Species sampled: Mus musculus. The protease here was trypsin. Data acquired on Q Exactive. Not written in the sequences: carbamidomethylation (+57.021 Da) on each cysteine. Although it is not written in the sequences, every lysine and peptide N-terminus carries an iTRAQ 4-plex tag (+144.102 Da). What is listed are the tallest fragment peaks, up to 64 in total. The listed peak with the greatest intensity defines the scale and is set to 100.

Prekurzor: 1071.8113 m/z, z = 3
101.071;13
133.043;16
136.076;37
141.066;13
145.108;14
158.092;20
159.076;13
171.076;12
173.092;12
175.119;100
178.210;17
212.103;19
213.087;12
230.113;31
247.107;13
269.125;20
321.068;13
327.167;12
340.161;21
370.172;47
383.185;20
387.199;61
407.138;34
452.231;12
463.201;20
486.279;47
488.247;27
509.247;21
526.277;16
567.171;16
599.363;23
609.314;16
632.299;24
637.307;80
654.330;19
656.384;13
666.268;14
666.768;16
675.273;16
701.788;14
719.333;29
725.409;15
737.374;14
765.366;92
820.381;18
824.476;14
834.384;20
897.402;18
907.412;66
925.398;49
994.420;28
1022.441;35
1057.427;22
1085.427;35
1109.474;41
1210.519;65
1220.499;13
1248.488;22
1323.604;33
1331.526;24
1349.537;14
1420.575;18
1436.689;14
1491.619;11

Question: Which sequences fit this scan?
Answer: {"YGSGQQCCYTAAGTQLLTSDSTSGSTPDR": "99%"}

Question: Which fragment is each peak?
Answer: 101.071 (immonium Q), 133.043 (immonium C(cam)), 136.076 (immonium Y), 141.066 (int(GT-H2O)), 145.108 (tag ion), 158.092 (y1-NH3), 159.076 (int(GT)), 173.092 (int(TA)), 175.119 (y1), 212.103 (int(TQ-H2O)), 213.087 (int(PD)), 230.113 (int(TQ)), 321.068 (int(CC)), 370.172 (y3-NH3), 387.199 (y3), 452.231 (b3), 488.247 (y4), 509.247 (b4), 609.314 (a5), 632.299 (y6), 637.307 (b5), 719.333 (y7), 737.374 (a6), 765.366 (b6), 820.381 (y8), 897.402 (a7), 907.412 (y9), 925.398 (b7), 1022.441 (y10), 1057.427 (a8), 1085.427 (b8), 1109.474 (y11), 1210.519 (y12), 1220.499 (a9), 1248.488 (b9), 1323.604 (y13), 1331.526 (b10-H2O), 1349.537 (b10), 1420.575 (b11), 1436.689 (y14), 1491.619 (b12)